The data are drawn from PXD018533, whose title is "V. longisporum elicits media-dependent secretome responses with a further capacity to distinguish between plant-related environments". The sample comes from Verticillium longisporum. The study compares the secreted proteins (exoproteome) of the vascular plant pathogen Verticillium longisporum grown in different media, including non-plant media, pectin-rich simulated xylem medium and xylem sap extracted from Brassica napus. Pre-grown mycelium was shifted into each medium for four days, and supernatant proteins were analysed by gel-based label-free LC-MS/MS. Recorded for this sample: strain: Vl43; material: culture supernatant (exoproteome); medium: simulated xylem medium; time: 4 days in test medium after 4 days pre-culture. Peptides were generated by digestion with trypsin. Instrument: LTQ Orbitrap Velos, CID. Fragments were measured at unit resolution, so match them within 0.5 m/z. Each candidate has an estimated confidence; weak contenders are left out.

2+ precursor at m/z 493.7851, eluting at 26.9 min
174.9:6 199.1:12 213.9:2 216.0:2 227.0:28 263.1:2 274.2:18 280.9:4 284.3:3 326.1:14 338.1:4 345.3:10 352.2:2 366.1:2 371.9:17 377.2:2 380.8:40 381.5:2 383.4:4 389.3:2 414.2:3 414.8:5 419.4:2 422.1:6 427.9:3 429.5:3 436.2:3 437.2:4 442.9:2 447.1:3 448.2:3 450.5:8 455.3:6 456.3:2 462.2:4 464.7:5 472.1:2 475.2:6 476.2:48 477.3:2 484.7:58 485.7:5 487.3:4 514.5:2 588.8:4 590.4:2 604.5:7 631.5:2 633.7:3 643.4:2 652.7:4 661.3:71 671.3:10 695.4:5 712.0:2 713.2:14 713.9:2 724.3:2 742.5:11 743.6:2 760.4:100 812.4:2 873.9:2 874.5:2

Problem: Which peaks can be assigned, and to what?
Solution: 274.2 = y2; 389.3 = y3; 661.3 = y6; 760.4 = y7; 380.8 = y7++; 227.0 = b2; 326.1 = b3; 383.4 = b4; 713.2 = b7; 812.4 = b8; 742.5 = y7-H2O; 371.9 = y7-H2O++; 695.4 = b7-H2O; 199.1 = a2; 484.7 = p-H2O++; 743.6 = y7-H2O M+1

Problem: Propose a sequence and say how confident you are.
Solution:
#1 LLVGTNDVR	99%

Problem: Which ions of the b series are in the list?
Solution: b2, b3, b4, b7 and b8.

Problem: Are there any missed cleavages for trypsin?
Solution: No.